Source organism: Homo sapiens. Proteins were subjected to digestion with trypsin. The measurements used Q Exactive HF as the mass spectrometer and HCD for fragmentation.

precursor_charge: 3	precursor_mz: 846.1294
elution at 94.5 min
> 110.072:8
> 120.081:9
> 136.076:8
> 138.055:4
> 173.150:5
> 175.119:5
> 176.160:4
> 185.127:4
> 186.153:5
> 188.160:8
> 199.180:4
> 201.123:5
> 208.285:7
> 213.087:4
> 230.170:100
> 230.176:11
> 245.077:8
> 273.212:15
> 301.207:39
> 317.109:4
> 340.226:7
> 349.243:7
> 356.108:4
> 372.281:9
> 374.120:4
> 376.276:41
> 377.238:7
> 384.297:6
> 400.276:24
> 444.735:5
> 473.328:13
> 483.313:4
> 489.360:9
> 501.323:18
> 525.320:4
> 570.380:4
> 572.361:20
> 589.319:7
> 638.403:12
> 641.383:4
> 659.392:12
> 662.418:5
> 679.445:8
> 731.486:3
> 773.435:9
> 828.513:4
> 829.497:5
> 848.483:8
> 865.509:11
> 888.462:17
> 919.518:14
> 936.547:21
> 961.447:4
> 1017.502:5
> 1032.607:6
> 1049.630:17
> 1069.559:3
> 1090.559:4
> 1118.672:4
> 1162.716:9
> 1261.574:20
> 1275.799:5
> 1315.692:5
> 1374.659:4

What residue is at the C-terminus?
Residue: lysine (K).

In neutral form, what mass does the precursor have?
2535.366 Da, i.e. (m/z − 1.00728) × 3.

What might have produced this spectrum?
(+229.16)-AVTASNDEEDLLIAGEFRK(+229.16) [99%]

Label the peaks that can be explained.
cleaved tag: 230.17
y1: 376.28
b1: 301.21
b2: 400.28
y6: 936.55
b4: 572.36
b10: 1261.57
b3: 501.32
y7: 1049.63
b7: 888.46
a1: 273.21
y6-NH3: 919.52
a3: 473.33
b5: 659.39
y9++: 638.40
y5: 865.51
y8: 1162.72
immonium F: 120.08
a2: 372.28
b6: 773.44
DE internal: 245.08
y3: 679.45
y5-NH3: 848.48
y3++: 340.23
y7-NH3: 1032.61
y9: 1275.80
y3-NH3: 662.42
b8: 1017.50
VT internal: 201.12
b11: 1374.66
y7++: 525.32
DEE-H2O internal: 356.11
IA internal: 185.13
DEE internal: 374.12
SND internal: 317.11
b5-H2O: 641.38
b3-H2O: 483.31
Likely also present: (+229.16)-FPDAGEDELLK(+229.16)/2 at m/z 846.47, with y2 489.36, b3 589.32, y4 731.49, b7 961.45, y10 1315.69